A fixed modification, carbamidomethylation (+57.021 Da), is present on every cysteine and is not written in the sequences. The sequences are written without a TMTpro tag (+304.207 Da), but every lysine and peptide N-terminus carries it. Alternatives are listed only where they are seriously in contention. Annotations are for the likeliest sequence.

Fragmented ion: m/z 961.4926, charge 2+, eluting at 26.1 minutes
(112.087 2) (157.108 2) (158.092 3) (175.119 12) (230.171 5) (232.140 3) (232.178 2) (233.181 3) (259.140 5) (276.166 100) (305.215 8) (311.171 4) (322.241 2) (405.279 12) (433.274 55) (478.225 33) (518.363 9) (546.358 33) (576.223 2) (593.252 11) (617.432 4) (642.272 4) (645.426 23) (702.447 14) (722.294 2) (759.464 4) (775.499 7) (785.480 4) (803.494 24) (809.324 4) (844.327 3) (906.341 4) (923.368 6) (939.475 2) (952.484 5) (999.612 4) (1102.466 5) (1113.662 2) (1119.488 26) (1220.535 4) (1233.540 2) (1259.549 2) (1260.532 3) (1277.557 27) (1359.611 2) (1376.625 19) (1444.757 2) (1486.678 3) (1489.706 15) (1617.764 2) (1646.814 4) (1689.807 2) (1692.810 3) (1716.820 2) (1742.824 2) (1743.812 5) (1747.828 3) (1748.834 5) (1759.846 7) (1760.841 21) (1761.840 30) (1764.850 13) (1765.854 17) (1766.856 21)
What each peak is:
- 175.119: y1 +R
- 276.166: y2 +T
- 478.225: y4 +SD
- 593.252: y5 +D
- 722.294: y6 +E
- 809.324: y7 +S
- 923.368: y8 +N
- 1119.488: y10 +PV
- 1220.535: y11 +T
- 1277.557: y12 +G
- 1376.625: y13 +V
- 1489.706: y14 +I
- 433.274: b1 +Q
- 546.358: b2 +I
- 645.426: b3 +V
- 702.447: b4 +G
- 803.494: b5 +T
- 999.612: b7 +PV
- 1113.662: b8 +N
- 1444.757: b11 +SED
- 1646.814: b13 +SD
- 157.108: y1-H2O
- 158.092: y1-NH3
- 259.140: y2-NH3
- 576.223: y5-NH3
- 906.341: y8-NH3
- 1102.466: y10-NH3
- 1259.549: y12-H2O
- 1260.532: y12-NH3
- 1359.611: y13-NH3
- 785.480: b5-H2O
- 405.279: a1
- 518.363: a2
- 617.432: a3
- 775.499: a5
- 952.484: prec-H2O++
- 311.171: int. PVN
- 642.272: int. PVNSED
- 112.087: immonium R-NH3
- 305.215: intact tag
Sequence: QIVGTPVNSEDSDTR, 99%
Explained intensity: 76% | Species: Homo sapiens | Observed mass: 1920.971 Da | Residues whose order the peaks leave open: P6-V7, S12-D13

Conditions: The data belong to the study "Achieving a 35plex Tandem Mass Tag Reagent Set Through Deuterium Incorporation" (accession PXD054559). Origin (species): Homo sapiens. Conditions of this sample: material: cells. Protein digestion was performed with trypsin. The method of fragmentation was HCD.